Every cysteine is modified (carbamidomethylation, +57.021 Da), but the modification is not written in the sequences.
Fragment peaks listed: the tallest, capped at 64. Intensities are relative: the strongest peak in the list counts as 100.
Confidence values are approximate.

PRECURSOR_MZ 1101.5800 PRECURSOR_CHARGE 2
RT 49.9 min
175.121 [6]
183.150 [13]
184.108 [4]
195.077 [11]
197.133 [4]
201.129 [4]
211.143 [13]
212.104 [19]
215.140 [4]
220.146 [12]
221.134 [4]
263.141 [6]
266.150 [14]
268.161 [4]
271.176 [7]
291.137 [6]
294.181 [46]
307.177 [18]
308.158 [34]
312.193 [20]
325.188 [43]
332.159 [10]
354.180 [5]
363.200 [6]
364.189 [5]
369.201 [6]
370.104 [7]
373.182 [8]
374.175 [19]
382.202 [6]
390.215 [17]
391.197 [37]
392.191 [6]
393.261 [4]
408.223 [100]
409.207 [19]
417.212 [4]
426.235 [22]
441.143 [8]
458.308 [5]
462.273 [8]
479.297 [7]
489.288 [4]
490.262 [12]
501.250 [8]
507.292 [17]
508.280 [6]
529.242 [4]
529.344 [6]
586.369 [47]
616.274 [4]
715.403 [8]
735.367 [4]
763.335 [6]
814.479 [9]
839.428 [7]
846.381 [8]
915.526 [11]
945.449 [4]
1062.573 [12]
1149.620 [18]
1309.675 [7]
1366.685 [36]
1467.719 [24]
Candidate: NPLTVPLTGCSFTVEGAGLLR
Reliability: 99%
Elemental formula: C97H160N26O30S; Theoretical neutral mass: 2201.1514 Da; Precursor mass error: -2.7 ppm; Backbone bonds with an ion: 15 of 20; Protein: Protein-glutamine gamma-glutamyltransferase 2 (TGM2, A0A5F9DRZ3); Protein positions: 763-783; Observed mass: 2201.145 Da; Stretches of unproven order: N1-P2, P6-L7, S11-F12, G18-L20
Ion assignments: {"408.22": "b4-H2O", "586.37": "y6", "294.18": "internal PLT-H2O", "325.19": "b3", "1366.69": "y13", "308.16": "b3-NH3", "1467.72": "y14", "426.24": "b4", "312.19": "internal PLT", "409.21": "b4-NH3", "212.10": "b2", "307.18": "b3-H2O", "1149.62": "y11", "507.29": "b5-H2O", "211.14": "internal PL", "183.15": "internal PL-CO", "915.53": "y9", "195.08": "b2-NH3", "814.48": "y8", "715.40": "y7", "1309.68": "y12", "839.43": "y16++", "271.18": "y2-NH3", "529.34": "y5", "508.28": "b5-NH3", "175.12": "y1", "458.31": "y4", "529.24": "internal PLTGC", "184.11": "a2", "215.14": "internal LT", "616.27": "internal PLTGCS"}

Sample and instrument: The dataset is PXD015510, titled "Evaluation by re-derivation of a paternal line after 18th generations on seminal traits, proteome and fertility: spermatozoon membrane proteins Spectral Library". Species of origin: Oryctolagus cuniculus cuniculus. The study asks whether 18 generations of selection for daily growth in a paternal rabbit line changed seminal traits, seminal plasma and sperm proteome, and fertility, comparing two groups re-derived from vitrified embryos. This dataset is the spectral library for spermatozoon membrane proteins, built from a pool of all membrane samples. The enzyme used for digestion was trypsin. The instrument in this experiment was TripleTOF 5600.